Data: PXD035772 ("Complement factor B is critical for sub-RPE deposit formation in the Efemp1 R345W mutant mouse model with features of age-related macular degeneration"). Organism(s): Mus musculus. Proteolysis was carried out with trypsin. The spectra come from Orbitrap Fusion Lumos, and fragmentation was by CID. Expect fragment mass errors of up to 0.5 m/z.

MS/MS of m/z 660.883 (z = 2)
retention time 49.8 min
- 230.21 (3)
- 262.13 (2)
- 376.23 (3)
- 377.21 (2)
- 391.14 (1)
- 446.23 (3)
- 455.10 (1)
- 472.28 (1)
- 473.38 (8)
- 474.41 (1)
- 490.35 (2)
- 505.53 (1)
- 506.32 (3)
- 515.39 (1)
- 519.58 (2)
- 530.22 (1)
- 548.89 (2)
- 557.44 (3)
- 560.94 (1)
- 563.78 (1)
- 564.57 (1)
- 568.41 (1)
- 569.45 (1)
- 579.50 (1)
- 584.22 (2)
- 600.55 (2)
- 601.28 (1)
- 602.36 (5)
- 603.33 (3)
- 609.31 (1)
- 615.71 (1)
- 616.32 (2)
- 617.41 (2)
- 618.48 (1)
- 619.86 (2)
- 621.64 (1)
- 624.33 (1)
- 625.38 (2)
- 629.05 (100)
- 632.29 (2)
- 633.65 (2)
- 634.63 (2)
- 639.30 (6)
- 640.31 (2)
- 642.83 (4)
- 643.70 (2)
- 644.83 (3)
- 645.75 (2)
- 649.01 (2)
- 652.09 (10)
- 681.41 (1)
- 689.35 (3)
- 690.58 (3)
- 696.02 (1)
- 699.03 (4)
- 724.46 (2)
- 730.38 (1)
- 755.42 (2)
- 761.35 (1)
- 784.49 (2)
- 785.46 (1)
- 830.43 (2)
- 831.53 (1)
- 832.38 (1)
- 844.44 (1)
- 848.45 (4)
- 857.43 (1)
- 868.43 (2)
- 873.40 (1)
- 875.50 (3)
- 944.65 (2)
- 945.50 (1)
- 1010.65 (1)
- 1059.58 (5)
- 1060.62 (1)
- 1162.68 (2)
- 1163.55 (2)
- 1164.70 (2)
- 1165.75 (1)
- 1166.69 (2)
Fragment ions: 376.23 y(1); 377.21 b(1); 473.38 y(2); 474.41 y(2) M+1; 602.36 y(3); 652.09 p-H2O^2; 689.35 y(4); 784.49 y(5)-H2O; 848.45 b(6); 944.65 y(7)
Peptide call: [TMT6plex]-M[Oxidation]AAISEPK[TMT6plex]
Conf.: very likely, 90%
Formula: C52[13C]8H103N11[15N]2O17S; Matched intensity: 15%; Backbone bonds with an ion: 5 of 7; Species: Mus musculus; Specificity: one end was not made by the enzyme; Residues whose order the peaks leave open: A2-I4